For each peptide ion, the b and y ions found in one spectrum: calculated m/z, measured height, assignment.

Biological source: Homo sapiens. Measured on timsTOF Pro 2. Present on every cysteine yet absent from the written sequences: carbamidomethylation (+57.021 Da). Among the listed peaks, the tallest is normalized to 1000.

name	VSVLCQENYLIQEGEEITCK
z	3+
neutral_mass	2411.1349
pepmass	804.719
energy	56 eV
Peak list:
(1725.800, 526) "y14",
(1206.582, 95) "b10",
(1206.567, 568) "y10",
(1093.498, 958) "b9",
(1093.483, 105) "y9",
(965.424, 400) "y8",
(930.435, 189) "b8",
(927.433, 463) "y15²⁺",
(863.404, 610) "y14²⁺",
(836.382, 663) "y7",
(816.392, 705) "b7",
(687.349, 589) "b6",
(660.329, 790) "y11²⁺",
(650.318, 1000) "y5",
(559.291, 453) "b5",
(521.275, 842) "y4",
(408.191, 853) "y3",
(307.143, 653) "y2"
//

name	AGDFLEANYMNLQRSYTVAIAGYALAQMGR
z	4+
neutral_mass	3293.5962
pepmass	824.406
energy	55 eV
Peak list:
(1873.854, 49) "b16",
(1710.790, 140) "b15",
(1671.852, 108) "y16",
(1623.758, 83) "b14",
(1560.750, 53) "b29²⁺",
(1452.728, 163) "y26²⁺",
(1421.757, 115) "y14",
(1331.665, 127) "y24²⁺",
(1320.709, 23) "y13",
(1310.629, 146) "b24²⁺",
(1296.146, 66) "y23²⁺",
(1226.515, 49) "b11",
(1221.641, 102) "y12",
(1193.578, 127) "b22²⁺",
(1150.604, 212) "y11",
(1129.549, 51) "b20²⁺",
(1112.472, 155) "b10",
(1037.520, 353) "y10",
(1037.489, 151) "b18²⁺",
(981.431, 119) "b9",
(966.483, 1000) "y9",
(914.480, 98) "y17²⁺",
(909.461, 127) "y8",
(836.430, 117) "y16²⁺",
(818.368, 153) "b8",
(746.398, 138) "y7",
(704.325, 117) "b7",
(675.361, 338) "y6",
(633.288, 200) "b6",
(562.277, 229) "y5",
(504.245, 121) "b5",
(491.239, 127) "y4",
(391.161, 223) "b4",
(363.181, 550) "y3",
(244.093, 236) "b3",
(232.140, 238) "y2"
//

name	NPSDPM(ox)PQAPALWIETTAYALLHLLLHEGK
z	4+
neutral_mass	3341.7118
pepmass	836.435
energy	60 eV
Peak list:
(1477.853, 92) "y13",
(1406.815, 361) "y12",
(1243.752, 328) "y11",
(1172.715, 286) "y10",
(1122.488, 193) "b11",
(1059.631, 437) "y9",
(954.399, 756) "b9",
(946.547, 479) "y8",
(883.361, 605) "b8",
(809.488, 1000) "y7",
(696.404, 336) "y6",
(658.250, 420) "b6",
(622.380, 840) "y11²⁺",
(583.320, 361) "y5",
(511.215, 84) "b5",
(470.236, 386) "y4",
(414.162, 428) "b4",
(333.177, 689) "y3"
//

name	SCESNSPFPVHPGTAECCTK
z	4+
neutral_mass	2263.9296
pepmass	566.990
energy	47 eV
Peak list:
(1023.423, 337) "y9",
(929.380, 219) "b17²⁺",
(926.371, 62) "y8",
(869.349, 306) "y7",
(849.365, 325) "b16²⁺",
(768.302, 337) "y6",
(697.264, 375) "y5",
(665.220, 644) "b6",
(568.222, 1000) "y4",
(464.145, 369) "b4",
(408.191, 488) "y3",
(248.070, 575) "b2"
//

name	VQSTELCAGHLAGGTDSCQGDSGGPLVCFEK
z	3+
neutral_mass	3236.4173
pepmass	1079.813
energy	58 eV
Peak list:
(1972.849, 304) "b19",
(1970.822, 423) "y19",
(1913.800, 186) "y18",
(1856.779, 150) "y17",
(1844.790, 206) "b18",
(1755.731, 57) "y16",
(1684.760, 340) "b17",
(1640.704, 155) "y15",
(1597.728, 479) "b16",
(1569.682, 376) "y30²⁺",
(1553.672, 258) "y14",
(1505.652, 423) "y29²⁺",
(1482.701, 247) "b15",
(1481.642, 113) "b29²⁺",
(1462.136, 314) "y28²⁺",
(1411.613, 397) "y27²⁺",
(1393.642, 495) "y13",
(1381.653, 273) "b14",
(1347.091, 443) "y26²⁺",
(1328.092, 376) "b27²⁺",
(1324.631, 227) "b13",
(1290.549, 273) "y25²⁺",
(1278.558, 273) "b26²⁺",
(1267.610, 448) "b12",
(1265.583, 748) "y12",
(1210.534, 397) "y24²⁺",
(1208.562, 397) "y11",
(1196.573, 340) "b11",
(1175.015, 748) "y23²⁺",
(1173.490, 186) "b24²⁺",
(1146.505, 490) "y22²⁺",
(1093.535, 500) "y10",
(1083.489, 665) "b10",
(1077.975, 397) "y21²⁺",
(1072.952, 464) "b21²⁺",
(1021.433, 510) "y20²⁺",
(1015.439, 454) "b20²⁺",
(1006.503, 1000) "y9",
(986.928, 340) "b19²⁺",
(985.915, 314) "y19²⁺",
(949.481, 577) "y8",
(946.430, 206) "b9",
(922.899, 335) "b18²⁺",
(892.460, 536) "y7",
(889.408, 417) "b8",
(820.856, 438) "y15²⁺",
(818.371, 46) "b7",
(799.367, 696) "b16²⁺",
(795.407, 258) "y6",
(777.340, 562) "y14²⁺",
(682.323, 645) "y5",
(658.341, 268) "b6",
(634.309, 113) "b12²⁺",
(633.295, 619) "y12²⁺",
(583.254, 696) "y4",
(547.271, 170) "y10²⁺",
(545.257, 392) "b5",
(542.248, 366) "b10²⁺",
(423.224, 376) "y3",
(398.207, 227) "y6²⁺",
(315.166, 309) "b3"
//

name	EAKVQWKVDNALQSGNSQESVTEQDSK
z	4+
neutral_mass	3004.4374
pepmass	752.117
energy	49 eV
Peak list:
(1382.743, 1000) "b12",
(1269.659, 490) "b11",
(1198.621, 938) "b10",
(1150.522, 323) "y10",
(1022.464, 365) "y9",
(893.421, 760) "y8",
(806.389, 740) "y7",
(742.388, 833) "b6",
(707.321, 760) "y6",
(556.309, 802) "b5",
(477.230, 552) "y4",
(349.172, 844) "y3"
//